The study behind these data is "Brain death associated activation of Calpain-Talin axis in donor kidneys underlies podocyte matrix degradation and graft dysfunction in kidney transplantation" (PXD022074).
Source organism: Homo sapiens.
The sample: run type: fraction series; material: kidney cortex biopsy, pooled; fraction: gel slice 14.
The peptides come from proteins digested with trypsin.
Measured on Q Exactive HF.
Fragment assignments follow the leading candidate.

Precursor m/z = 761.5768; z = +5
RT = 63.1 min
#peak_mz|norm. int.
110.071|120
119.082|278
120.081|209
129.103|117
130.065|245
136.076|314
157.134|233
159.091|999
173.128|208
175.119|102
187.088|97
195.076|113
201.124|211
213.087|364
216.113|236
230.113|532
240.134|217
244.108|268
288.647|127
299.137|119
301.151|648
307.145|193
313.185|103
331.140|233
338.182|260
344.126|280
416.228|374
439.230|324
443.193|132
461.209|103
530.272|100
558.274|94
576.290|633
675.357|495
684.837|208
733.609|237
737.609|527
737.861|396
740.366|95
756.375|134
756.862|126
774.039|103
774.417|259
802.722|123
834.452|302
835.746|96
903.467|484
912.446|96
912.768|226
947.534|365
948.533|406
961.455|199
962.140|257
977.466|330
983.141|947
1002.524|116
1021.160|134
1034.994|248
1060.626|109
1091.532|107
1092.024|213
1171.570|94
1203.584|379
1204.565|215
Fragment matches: 159.091 imm(W), 983.141 y25+++, 301.151 int(TQA), 576.290 y4, 230.113 int(TQ), 675.357 y5, 903.467 y7, 1203.584 y20++, 213.087 int(PD), 439.230 y3, 136.076 imm(Y), 344.126 int(PDM), 244.108 int(GW), 338.182 y2, 774.417 y6, 1034.994 y17++, 216.113 int(GW-CO), 331.140 int(SGW), 240.134 b3-H2O, 1092.024 y18++ iso1, 201.124 b2, 120.081 imm(F), 173.128 a2, 961.455 y16++, 443.193 int(PDMV), 288.647 y4++, 802.722 y20+++, 110.071 imm(H), 1091.532 y18++, 313.185 int(QAL), 175.119 y1, 835.746 y21+++, 912.446 y23+++, 558.274 y4-H2O
Rank 1: ISGWTQALPDMVVSHLFGKEEM[+15.9949]QSNVEVVHTYR (confidence 99%)
Modified residues: oxidation on M22 | Molecular formula: C168H259N45O52S2 | Monoisotopic mass: 3802.8447 Da | Precursor mass error: +0.8 ppm | Share of listed intensity explained: 62% | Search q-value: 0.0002 | Protein: Protein NDRG1 (NDRG1, Q92597) | Taxon: Homo sapiens | Precursor neutral mass: 3802.848 Da | Residues whose order the peaks leave open: I1-S2, G3-L8, P9-D10, M11-V12, S14-H15, G18-V26